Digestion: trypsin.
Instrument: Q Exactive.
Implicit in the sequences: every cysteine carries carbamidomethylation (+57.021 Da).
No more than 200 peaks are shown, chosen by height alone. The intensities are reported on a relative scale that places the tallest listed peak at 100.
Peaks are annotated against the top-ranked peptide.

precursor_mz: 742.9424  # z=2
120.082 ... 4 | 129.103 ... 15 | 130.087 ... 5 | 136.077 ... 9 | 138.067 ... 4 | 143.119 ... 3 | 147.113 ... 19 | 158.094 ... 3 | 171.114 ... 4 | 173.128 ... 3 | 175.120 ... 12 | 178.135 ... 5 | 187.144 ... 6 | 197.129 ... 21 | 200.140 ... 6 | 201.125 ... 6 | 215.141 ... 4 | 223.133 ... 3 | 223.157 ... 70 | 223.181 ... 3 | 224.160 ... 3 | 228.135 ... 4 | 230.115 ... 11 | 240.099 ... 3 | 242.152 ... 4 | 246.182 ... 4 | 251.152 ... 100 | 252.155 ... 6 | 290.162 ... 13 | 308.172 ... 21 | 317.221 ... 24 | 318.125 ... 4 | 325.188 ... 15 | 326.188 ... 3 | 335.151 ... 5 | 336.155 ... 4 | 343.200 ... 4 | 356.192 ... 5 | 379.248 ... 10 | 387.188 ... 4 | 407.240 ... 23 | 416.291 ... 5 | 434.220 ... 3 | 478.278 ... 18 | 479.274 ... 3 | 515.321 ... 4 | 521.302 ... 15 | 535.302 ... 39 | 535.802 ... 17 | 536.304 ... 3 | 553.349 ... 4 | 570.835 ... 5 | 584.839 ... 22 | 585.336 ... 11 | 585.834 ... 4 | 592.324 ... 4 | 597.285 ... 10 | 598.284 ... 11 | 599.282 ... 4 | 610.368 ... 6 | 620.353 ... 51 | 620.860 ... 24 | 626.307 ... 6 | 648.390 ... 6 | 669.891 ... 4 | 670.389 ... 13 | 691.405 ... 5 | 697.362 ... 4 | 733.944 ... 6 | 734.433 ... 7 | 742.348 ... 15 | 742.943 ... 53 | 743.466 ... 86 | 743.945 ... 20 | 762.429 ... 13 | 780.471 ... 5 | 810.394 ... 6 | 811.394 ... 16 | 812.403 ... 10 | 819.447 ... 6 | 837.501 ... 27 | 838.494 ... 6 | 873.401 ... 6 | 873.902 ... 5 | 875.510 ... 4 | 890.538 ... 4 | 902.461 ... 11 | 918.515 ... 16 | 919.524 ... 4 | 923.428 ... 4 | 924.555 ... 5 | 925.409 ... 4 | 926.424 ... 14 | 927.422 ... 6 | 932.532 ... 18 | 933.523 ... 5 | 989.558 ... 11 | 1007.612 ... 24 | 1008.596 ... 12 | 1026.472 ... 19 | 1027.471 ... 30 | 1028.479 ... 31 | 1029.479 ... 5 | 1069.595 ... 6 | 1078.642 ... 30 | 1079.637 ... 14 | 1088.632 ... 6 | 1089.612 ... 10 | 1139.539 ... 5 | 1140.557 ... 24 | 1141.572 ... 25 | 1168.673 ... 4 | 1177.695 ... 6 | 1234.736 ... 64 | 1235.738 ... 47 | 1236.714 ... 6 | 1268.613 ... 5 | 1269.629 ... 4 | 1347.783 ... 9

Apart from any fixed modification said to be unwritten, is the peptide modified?
Modifications to report: none.

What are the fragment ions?
147.113: y1+ +K
246.182: y2+ +V
317.221: y3+ +A
416.291: y4+ +V
553.349: y5+ +H
610.368: y6+ +G
780.471: y8+ +GL
837.501: y9+ +G
1007.612: y11+ +GL
1078.642: y12+ +A
1177.695: y13+ +V
1234.736: y14+ +G
251.152: b2+ +HL
308.172: b3+ +G
407.240: b4+ +V
478.278: b5+ +A
535.302: b6+ +G
648.390: b7+ +L
762.429: b9+ +GG
875.510: b10+ +L
932.532: b11+ +G
1069.595: b12+ +H
1168.673: b13+ +V
584.839: b13++
620.353: b14++ +A
669.891: b15++ +V
129.103: y1-H2O+
130.087: y1-NH3+
290.162: b3-H2O+
223.157: a2+
379.248: a4+
733.944: p-H2O++
734.433: p-NH3++
742.943: p++
143.119: LG-CO internal
171.114: LG internal
228.135: GVA internal
242.152: AGL internal
224.160: a2+ M+1
252.155: b2+ M+1
536.304: b6+ M+1
585.336: b13++ M+1
585.834: b13++ M+2
620.860: b14++ M+1
1079.637: y12+ M+1
1235.738: y14+ M+1

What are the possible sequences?
HLGVAGLGGLGHVAVK
Assignment confidence: 99%